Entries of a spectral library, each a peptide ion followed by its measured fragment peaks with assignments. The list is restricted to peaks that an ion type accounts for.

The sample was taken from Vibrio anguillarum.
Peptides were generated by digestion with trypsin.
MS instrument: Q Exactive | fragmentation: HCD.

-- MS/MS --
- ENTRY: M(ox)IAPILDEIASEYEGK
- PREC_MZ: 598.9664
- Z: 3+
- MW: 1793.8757
pic 129.103 / 100 (y1-18) | pic 130.086 / 37 (y1-17)
pic 136.076 / 43 (immonium Y) | pic 141.102 / 6 (internal AP-28)
pic 147.113 / 45 (y1) | pic 157.134 / 13 (internal IA-28)
pic 159.077 / 13 (internal AS) | pic 169.097 / 7 (internal AP)
pic 183.149 / 28 (internal PI-28) | pic 185.129 / 14 (internal IA)
pic 186.124 / 16 (y2-18) | pic 197.129 / 20 (b2-64)
pic 201.124 / 16 (internal LD-28) | pic 204.135 / 88 (y2)
pic 211.144 / 23 (internal PI) | pic 215.139 / 16 (internal EI-28)
pic 217.082 / 24 (internal SE) | pic 229.119 / 32 (internal LD)
pic 233.132 / 24 (a2) | pic 243.134 / 6 (internal EI)
pic 245.077 / 42 (internal DE) | pic 261.127 / 46 (b2)
pic 268.166 / 7 (b3-64) | pic 282.182 / 7 (internal IAP)
pic 293.114 / 14 (internal EY) | pic 315.167 / 44 (y3-18)
pic 316.152 / 10 (y3-17) | pic 332.164 / 72 (b3)
pic 333.179 / 28 (y3) | pic 365.220 / 6 (b4-64)
pic 380.146 / 6 (internal SEY) | pic 439.256 / 24 (internal PILD)
pic 496.241 / 28 (y4) | pic 542.303 / 18 (b5)
pic 625.282 / 7 (y5) | pic 712.316 / 26 (y6)
pic 783.354 / 28 (y7) | pic 899.455 / 6 (b8)
ID confidence: secure

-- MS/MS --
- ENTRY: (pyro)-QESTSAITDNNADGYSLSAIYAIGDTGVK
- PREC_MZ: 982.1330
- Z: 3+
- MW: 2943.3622
pic 213.087 / 7 (a2) | pic 215.139 / 17 (internal IT)
pic 229.093 / 17 (internal NN) | pic 230.077 / 8 (internal DN)
pic 241.082 / 29 (b2) | pic 246.182 / 7 (y2)
pic 254.150 / 8 (internal SAI-18) | pic 258.145 / 7 (internal TGV)
pic 272.160 / 7 (internal SAI) | pic 274.104 / 8 (internal GDT)
pic 303.203 / 27 (y3) | pic 310.104 / 21 (b3-18)
pic 313.114 / 15 (internal TDN-18) | pic 328.114 / 20 (b3)
pic 331.124 / 15 (internal TDN) | pic 348.193 / 7 (internal AIY)
pic 401.167 / 16 (a4) | pic 404.250 / 84 (y4)
pic 411.151 / 100 (b4-18) | pic 415.156 / 8 (internal DNNA)
pic 429.162 / 83 (b4) | pic 498.185 / 63 (b5-18)
pic 519.279 / 24 (y5) | pic 569.221 / 97 (b6-18)
pic 576.300 / 86 (y6) | pic 587.231 / 31 (b6)
pic 689.383 / 37 (y7) | pic 700.314 / 19 (b7)
pic 760.420 / 40 (y8) | pic 923.490 / 42 (y9)
pic 1036.570 / 18 (y10) | pic 1107.600 / 7 (y11)
pic 1194.637 / 22 (y12) | pic 1394.762 / 7 (y14)
ID confidence: secure

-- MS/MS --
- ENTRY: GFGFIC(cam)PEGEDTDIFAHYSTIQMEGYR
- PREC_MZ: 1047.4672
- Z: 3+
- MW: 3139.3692
pic 227.103 / 17 (internal PE) | pic 233.165 / 13 (internal FI-28)
pic 246.127 / 4 (internal IC(cam)-28) | pic 261.160 / 6 (internal FI)
pic 262.119 / 100 (b3) | pic 274.122 / 15 (internal IC(cam))
pic 284.124 / 9 (internal PEG) | pic 301.130 / 7 (internal HY)
pic 318.182 / 17 (internal GFI) | pic 352.165 / 4 (internal FGF)
pic 381.192 / 80 (a4) | pic 387.133 / 15 (internal C(cam)PE)
pic 395.204 / 41 (y3) | pic 409.187 / 41 (b4)
pic 413.168 / 14 (internal PEGE) | pic 494.277 / 26 (a5)
pic 522.273 / 9 (b5) | pic 524.247 / 9 (y4)
pic 528.194 / 19 (internal PEGED) | pic 655.285 / 13 (y5)
pic 692.819 / 7 (y11^2) | pic 693.322 / 8 (y11^2+i)
pic 783.347 / 18 (y6) | pic 896.431 / 9 (y7)
pic 997.478 / 11 (y8) | pic 1084.511 / 42 (y9)
pic 1230.048 / 18 (y21^2) | pic 1247.575 / 34 (y10)
pic 1310.060 / 7 (y22^2) | pic 1384.634 / 21 (y11)
pic 1455.664 / 17 (y12) | pic 1602.738 / 17 (y13)
pic 1931.903 / 4 (y16)
ID confidence: secure

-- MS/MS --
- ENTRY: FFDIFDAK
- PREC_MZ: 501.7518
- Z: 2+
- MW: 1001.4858
pic 84.081 / 5 (immonium K-17) | pic 86.097 / 28 (immonium L/I)
pic 120.081 / 100 (immonium F) | pic 129.103 / 10 (y1-18)
pic 130.087 / 3 (y1-17) | pic 147.113 / 6 (y1)
pic 200.140 / 1 (y2-18) | pic 201.124 / 6 (y2-17)
pic 218.150 / 8 (y2) | pic 229.119 / 4 (internal DI)
pic 235.108 / 3 (internal FD-28) | pic 263.103 / 3 (internal FD)
pic 267.149 / 10 (a2) | pic 333.177 / 2 (y3)
pic 480.245 / 1 (y4)
ID confidence: secure

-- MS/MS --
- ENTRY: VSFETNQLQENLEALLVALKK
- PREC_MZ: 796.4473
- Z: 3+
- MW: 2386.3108
pic 169.097 / 17 (b2-18) | pic 187.108 / 100 (b2)
pic 275.208 / 46 (y2) | pic 284.197 / 17 (internal LVA)
pic 314.171 / 10 (internal LEA) | pic 316.166 / 40 (b3-18)
pic 344.157 / 35 (internal TNQ) | pic 356.193 / 17 (internal NQL)
pic 364.151 / 17 (internal SFE) | pic 372.152 / 8 (internal QEN)
pic 388.293 / 17 (y3) | pic 397.282 / 13 (internal ALLV)
pic 457.240 / 11 (internal TNQL) | pic 459.329 / 56 (y4)
pic 463.219 / 9 (b4) | pic 558.398 / 33 (y5)
pic 671.482 / 26 (y6) | pic 784.566 / 18 (y7)
pic 855.600 / 23 (y8) | pic 984.641 / 18 (y9)
pic 985.651 / 21 (y9+i) | pic 1097.731 / 9 (y10)
pic 1211.775 / 8 (y11) | pic 1340.810 / 8 (y12)
ID confidence: secure